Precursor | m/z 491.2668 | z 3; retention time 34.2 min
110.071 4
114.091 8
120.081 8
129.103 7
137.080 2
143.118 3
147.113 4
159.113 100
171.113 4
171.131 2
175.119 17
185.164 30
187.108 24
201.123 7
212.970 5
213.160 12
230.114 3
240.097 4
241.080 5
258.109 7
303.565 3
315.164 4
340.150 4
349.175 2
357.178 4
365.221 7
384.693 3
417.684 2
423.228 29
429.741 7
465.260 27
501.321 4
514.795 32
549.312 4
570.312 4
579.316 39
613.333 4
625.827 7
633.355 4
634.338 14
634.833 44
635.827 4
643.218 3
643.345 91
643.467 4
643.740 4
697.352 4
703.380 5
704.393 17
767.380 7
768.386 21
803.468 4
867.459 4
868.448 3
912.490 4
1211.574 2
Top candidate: SVQEVAEVEAVRR (prob. 0.99)
Modified residues: none
Elemental formula: C61H106N20O22
Calculated monoisotopic mass: 1470.7791 Da
Mass error: -0.3 ppm
Bond coverage: 8 of 12
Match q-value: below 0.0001
From protein: Plectin (PLEC, A0A3Q1MRS3)
Location: 3171-3183
Protein's organism: Bos taurus
Observed mass: 1470.779 Da
Residues whose order the peaks leave open: S1-V2, V8-E9, A10-R12
Peak assignments: 143.118 internal VA-CO, 159.113 a2, 171.113 internal VA, 175.119 y1, 187.108 b2, 230.114 internal QE-CO, 240.097 internal QE-H2O, 258.109 internal QE, 315.164 b3, 357.178 internal VQE, 365.221 y6 2+, 429.741 y7 2+, 465.260 y8 2+, 501.321 y4, 514.795 y9 2+, 570.312 y10-H2O 2+, 579.316 y10 2+, 613.333 y5-NH3, 634.338 y11-H2O 2+, 634.833 y11-NH3 2+, 643.345 y11 2+, 912.490 y8-NH3

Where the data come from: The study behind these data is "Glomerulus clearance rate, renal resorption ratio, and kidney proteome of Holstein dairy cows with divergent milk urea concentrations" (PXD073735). The sample was taken from Bos taurus. Conditions of this sample: strain: German Holstein; material: kidney cortex and medulla; medium: total mixed ration, 15% crude protein. The sample was digested using trypsin. Tandem mass spectra were obtained on Q Exactive HF.